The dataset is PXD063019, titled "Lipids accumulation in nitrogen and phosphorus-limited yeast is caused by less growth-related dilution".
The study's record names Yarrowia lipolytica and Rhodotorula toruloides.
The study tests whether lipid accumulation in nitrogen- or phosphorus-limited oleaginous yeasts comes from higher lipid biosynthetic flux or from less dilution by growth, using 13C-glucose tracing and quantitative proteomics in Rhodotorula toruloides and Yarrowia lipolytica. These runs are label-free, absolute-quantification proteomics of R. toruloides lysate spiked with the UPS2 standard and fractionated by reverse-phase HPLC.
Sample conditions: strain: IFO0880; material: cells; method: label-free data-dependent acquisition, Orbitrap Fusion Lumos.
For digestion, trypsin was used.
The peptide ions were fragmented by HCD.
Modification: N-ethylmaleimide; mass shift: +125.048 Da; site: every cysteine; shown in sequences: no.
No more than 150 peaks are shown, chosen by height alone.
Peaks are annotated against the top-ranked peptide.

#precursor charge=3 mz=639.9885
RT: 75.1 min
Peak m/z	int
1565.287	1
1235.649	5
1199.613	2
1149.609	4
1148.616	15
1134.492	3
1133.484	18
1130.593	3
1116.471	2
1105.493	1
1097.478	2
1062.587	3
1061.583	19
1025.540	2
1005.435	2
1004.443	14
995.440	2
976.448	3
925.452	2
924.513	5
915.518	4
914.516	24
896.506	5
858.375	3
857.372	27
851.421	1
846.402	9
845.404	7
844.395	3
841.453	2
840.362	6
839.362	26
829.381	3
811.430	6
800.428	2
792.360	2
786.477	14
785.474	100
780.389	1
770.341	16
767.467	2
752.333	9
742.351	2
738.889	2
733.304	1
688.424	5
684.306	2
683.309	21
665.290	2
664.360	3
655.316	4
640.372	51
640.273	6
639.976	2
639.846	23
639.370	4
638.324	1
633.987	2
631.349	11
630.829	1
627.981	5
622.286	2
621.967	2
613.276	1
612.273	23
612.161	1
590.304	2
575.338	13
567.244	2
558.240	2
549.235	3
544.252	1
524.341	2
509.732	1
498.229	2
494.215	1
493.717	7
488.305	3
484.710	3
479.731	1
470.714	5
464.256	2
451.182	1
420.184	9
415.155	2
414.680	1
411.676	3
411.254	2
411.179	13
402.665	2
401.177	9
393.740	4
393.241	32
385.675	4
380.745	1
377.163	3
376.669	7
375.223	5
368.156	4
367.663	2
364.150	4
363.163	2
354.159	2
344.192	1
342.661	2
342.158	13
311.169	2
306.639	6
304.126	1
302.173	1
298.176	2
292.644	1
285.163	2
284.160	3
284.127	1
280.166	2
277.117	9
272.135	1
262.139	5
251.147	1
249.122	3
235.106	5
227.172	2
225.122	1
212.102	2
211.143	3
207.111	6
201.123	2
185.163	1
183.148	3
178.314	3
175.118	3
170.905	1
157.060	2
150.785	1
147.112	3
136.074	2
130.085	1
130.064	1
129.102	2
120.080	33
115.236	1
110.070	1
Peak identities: Imm-F at 120.080, y1-H2O at 129.102, y1-NH3 at 130.085, y1 at 147.112, internal PL-CO at 183.148, internal LS at 201.123, internal SF-CO at 207.111, internal PL at 211.143, internal PN at 212.102, internal SF at 235.106, internal FE-CO at 249.122, y2 at 262.139, b2 at 272.135, internal FE at 277.117, internal PLS-H2O at 280.166, internal PLS at 298.176, b5(2+) at 306.639, b6(2+) at 342.158, b6(2+) iso1 at 342.661, internal SFE at 364.150, y3 at 375.223, b7-H2O(2+) at 376.669, b7-NH3(2+) at 377.163, b7(2+) at 385.675, y7(2+) at 393.241, y7(2+) iso1 at 393.740, b3 at 401.177, b8-H2O(2+) at 420.184, internal SSFE at 451.182, y4 at 488.305, b9-H2O(2+) at 493.717, b9-H2O(2+) iso1 at 494.215, b4 at 498.229, internal PLSLL at 524.341, b10-H2O(2+) at 558.240, b10(2+) at 567.244, y5 at 575.338, b5 at 612.273, b5 iso1 at 613.276, parent-H2O(3+) at 633.987, internal PLSLLD at 639.370, a6 at 655.316, b6 at 683.309, y6 at 688.424, b7-H2O at 752.333, y7-H2O at 767.467, b7 at 770.341, y7 at 785.474, y7 iso1 at 786.477, a8 at 829.381, b8-H2O at 839.362, b8-H2O iso1 at 840.362, b8 at 857.372, b8 iso1 at 858.375, y8-H2O at 896.506, y8 at 914.516, y8 iso1 at 915.518, a9 at 976.448, b9 at 1004.443, y9 at 1061.583, y9 iso1 at 1062.587, a10 at 1105.493, b10 at 1133.484, b10 iso1 at 1134.492, y10 at 1148.616, y10 iso1 at 1149.609, y11 at 1235.649
Likeliest peptide: RDEPNASSFEPLSLLDK
Reliability: 99%
Chemical formula: C83H132N22O30
Calculated mass: 1916.9480 Da
Precursor error: -2.2 ppm
Explained intensity: 70%
Bond coverage: 15 of 16
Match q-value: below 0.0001
Neutral mass: 1916.944 Da
Specificity: one end was not made by the enzyme
Order not shown by the fragments: R1-D2